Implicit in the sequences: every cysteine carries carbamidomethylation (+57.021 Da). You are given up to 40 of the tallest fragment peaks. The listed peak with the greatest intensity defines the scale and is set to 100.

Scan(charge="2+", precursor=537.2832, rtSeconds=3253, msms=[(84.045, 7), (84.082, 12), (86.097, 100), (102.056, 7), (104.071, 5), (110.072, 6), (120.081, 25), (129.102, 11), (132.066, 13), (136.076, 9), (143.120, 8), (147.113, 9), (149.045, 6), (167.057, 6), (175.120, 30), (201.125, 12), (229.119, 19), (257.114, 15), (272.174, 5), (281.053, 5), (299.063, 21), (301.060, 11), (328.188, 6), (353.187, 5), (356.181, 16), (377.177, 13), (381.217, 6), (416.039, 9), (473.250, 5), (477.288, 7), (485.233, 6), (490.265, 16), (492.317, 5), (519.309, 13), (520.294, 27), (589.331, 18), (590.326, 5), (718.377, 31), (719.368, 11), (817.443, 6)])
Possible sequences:
1) [Formyl]-DIVEVLSDR, 0.85
2) anything else, 0.15
Modifications: formylation on the N-terminus; Chemical formula: C45H76N12O18; Measured neutral mass: 1072.552 Da; Order not shown by the fragments: D1-I2, S7-D8
Peak identities: 84.045 = immonium E-H2O, 86.097 = immonium L/I, 102.056 = immonium E, 175.120 = y1, 201.125 = internal LS, 229.119 = a2, 257.114 = b2, 328.188 = a3, 356.181 = b3, 377.177 = y3, 485.233 = b4, 490.265 = y4, 589.331 = y5, 718.377 = y6, 817.443 = y7

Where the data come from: The sample derives from Homo sapiens. Recorded for this sample: material: kidney biopsy, formalin-fixed paraffin-embedded; clinical group: focal segmental glomerulosclerosis (children). Enzyme: trypsin. Spectra were acquired by HCD fragmentation; the instrument was Q Exactive HF.